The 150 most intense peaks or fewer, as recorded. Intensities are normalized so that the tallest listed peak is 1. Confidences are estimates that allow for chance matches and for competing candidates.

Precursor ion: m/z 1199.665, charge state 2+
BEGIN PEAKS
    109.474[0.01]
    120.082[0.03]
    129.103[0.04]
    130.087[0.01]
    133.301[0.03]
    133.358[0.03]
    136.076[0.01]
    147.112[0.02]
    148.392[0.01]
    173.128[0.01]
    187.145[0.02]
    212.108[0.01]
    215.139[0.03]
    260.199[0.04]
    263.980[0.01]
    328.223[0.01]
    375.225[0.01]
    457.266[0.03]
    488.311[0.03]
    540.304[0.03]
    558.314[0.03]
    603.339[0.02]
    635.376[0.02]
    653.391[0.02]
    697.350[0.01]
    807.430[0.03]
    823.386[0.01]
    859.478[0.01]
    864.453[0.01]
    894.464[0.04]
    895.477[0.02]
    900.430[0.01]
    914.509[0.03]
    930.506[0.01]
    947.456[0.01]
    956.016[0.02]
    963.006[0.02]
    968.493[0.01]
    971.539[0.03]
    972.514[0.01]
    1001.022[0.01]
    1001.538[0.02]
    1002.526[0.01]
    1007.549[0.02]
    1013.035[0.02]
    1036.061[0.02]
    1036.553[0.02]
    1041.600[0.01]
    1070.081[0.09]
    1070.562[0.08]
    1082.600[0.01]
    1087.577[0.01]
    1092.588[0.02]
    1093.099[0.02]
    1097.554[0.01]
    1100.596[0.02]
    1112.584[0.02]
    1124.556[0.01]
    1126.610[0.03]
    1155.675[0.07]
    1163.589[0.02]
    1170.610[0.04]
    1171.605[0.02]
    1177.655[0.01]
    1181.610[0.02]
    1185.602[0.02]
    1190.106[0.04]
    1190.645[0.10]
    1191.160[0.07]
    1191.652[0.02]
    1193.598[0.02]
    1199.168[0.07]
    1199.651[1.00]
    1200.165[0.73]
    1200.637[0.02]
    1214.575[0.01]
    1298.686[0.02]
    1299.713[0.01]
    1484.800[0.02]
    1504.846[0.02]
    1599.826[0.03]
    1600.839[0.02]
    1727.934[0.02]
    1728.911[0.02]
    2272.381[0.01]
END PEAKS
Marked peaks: {"147.112": "y1 +K", "260.199": "y2 +L", "375.225": "y3 +D", "488.311": "y4 +L", "603.339": "y5 +D", "807.430": "y7 +GF", "894.464": "y8 +S", "1007.549": "y9 +L", "1170.610": "y10 +Y", "1298.686": "y11 +K", "1484.800": "y13 +SV", "1599.826": "y14 +D", "1727.934": "y15 +K", "864.453": "y15²⁺", "971.539": "y17²⁺ +TL", "1036.061": "y18²⁺ +E", "1092.588": "y19²⁺ +L", "215.139": "b2 +TI", "328.223": "b3 +L", "457.266": "b4 +E", "558.314": "b5 +T", "914.509": "b8 +LKD", "1001.538": "b9 +S", "1504.846": "b13", "956.016": "b17²⁺", "1070.081": "b19²⁺ +LD", "1126.610": "b20²⁺ +L", "129.103": "y1-H2O", "130.087": "y1-NH3", "963.006": "y17-NH3²⁺", "540.304": "b5-H2O", "653.391": "b6-H2O", "1082.600": "b10-H2O", "187.145": "a2", "1190.645": "prec-H2O²⁺", "120.082": "F immonium", "136.076": "Y immonium", "1093.099": "y19²⁺ 13C", "1171.605": "y10 13C", "1600.839": "y14 13C"}
Interpretation: TILETLKDSVKYLSGFDLDLK, firm
Calculated monoisotopic mass: 2397.3043 Da; Share of listed intensity explained: 29%; Bonds covered: 18 of 20; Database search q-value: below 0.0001; Source protein: A-type ATP synthase subunit I (atpI, Q6LYF2)

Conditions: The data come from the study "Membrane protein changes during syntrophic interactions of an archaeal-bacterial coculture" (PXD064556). Species in the dataset: Nitratidesulfovibrio vulgaris str. Hildenborough and Methanococcus maripaludis S2. The sample: treatment: monoculture; material: whole cells; medium: CCMA medium, anaerobic, 37 °C; time: stationary phase. The proteins were cleaved with trypsin. Instrument: Orbitrap Exploris 480; fragmentation: HCD.